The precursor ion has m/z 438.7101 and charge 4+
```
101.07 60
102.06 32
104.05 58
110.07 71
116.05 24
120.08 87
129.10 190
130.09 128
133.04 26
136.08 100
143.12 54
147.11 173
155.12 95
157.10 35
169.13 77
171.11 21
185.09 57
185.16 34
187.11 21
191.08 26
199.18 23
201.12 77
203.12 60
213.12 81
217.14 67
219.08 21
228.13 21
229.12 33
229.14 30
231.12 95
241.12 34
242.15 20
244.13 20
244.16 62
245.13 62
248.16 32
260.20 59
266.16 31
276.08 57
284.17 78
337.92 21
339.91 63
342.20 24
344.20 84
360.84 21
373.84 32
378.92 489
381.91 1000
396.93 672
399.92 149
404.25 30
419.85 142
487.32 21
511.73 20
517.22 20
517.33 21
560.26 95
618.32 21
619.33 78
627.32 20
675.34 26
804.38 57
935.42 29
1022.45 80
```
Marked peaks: 102.06 (imm(E)), 104.05 (imm(M)), 110.07 (imm(H)), 129.10 (y1-H2O+), 130.09 (y1-NH3+), 136.08 (imm(Y)), 147.11 (y1+), 203.12 (a2+), 231.12 (b2+), 266.16 (y2-H2O+), 284.17 (y2+), 344.20 (b3+), 373.84 (y9+++), 511.73 (y8++), 560.26 (y9++), 675.34 (y5+), 804.38 (y6+), 935.42 (y7+), 1022.45 (y8+)
Peptide call: VMLMASPSMEDLYHK
Match probability: 99%
Runners-up: none
PTMs: none | Formula: C76H122N18O23S3 | Theoretical neutral mass: 1750.8092 Da | Source protein: Cell division cycle and apoptosis regulator protein 1 (CCAR1, Q8IX12) | Residues: 449-463 | Organism: Homo sapiens | Neutral mass: 1750.811 Da | Order not shown by the fragments: V1-M2, M4-S6, D11-Y13

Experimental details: Sample source (organism): Homo sapiens. The sample: material: colorectal tissue, microdissected cells (FFPE); clinical group: adenoma. Proteolysis was carried out with trypsin. Fragmentation = HCD.